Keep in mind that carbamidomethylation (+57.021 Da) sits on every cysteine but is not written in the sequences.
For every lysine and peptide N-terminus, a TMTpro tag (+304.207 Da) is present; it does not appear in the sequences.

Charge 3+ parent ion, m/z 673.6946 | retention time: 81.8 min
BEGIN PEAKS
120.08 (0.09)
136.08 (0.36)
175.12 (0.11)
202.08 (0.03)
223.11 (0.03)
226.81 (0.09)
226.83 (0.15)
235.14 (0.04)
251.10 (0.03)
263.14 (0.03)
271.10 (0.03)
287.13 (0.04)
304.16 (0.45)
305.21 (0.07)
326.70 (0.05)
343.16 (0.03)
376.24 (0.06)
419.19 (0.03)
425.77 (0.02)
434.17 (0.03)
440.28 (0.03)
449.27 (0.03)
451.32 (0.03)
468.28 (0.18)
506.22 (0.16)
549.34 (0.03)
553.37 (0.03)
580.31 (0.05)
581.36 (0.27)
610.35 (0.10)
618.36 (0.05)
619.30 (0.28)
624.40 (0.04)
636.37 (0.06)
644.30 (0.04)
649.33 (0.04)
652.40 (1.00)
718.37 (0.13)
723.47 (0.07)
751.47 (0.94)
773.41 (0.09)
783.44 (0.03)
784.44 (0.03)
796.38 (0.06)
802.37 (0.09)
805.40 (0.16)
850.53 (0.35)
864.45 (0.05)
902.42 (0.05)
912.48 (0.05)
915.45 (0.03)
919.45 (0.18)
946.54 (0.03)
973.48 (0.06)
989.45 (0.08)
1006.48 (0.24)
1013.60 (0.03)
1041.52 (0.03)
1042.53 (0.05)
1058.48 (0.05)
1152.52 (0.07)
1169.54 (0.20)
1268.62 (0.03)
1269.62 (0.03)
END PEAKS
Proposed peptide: YLAVVYSNSVLSDER
Conf.: 99%
Precursor error: -1.3 ppm
Matched intensity: 78%
Bonds covered: 14 of 14
Source protein: HD-GYP domain-containing protein (Bd1762, Q6MM79)
Protein's organism: Bdellovibrio bacteriovorus
Precursor neutral mass: 2018.062 Da
Residues whose order the peaks leave open: none
Peak annotations: y1 +R at 175.12, y2 +E at 304.16, y3 +D at 419.19, y4 +S at 506.22, y5 +L at 619.30, y6 +V at 718.37, y7 +S at 805.40, y8 +N at 919.45, y9 +S at 1006.48, y10 +Y at 1169.54, y11 +V at 1268.62, b1 +Y at 468.28, b2 +L at 581.36, b3 +A at 652.40, b4 +V at 751.47, b5 +V at 850.53, b6 +Y at 1013.60, y2-NH3 at 287.13, y8-NH3 at 902.42, y9-NH3 at 989.45, y10-NH3 at 1152.52, a1 at 440.28, a2 at 553.37, a3 at 624.40, a4 at 723.47, internal SN at 202.08, internal YS-CO at 223.11, internal VY-CO at 235.14, internal YS at 251.10, internal VY at 263.14, Imm-Y at 136.08, tag ion at 305.21, y11 13C at 1269.62
Probably co-isolated: TGFYMSLIGTPDEQR (3+), giving b3 at 610.35, y5 at 644.30, b4 at 773.41, y7 at 802.37, y8 at 915.45

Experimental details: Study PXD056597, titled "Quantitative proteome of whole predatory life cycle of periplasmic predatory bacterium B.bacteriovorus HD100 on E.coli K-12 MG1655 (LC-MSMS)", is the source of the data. Sample species: Bdellovibrio bacteriovorus HD100. The sample: strain: HD100 and K-12 MG1655; material: cell pellet; genotype: wild type; medium: Ca/HEPES buffer. Digestion: trypsin. Analysis was carried out on Orbitrap Fusion Lumos.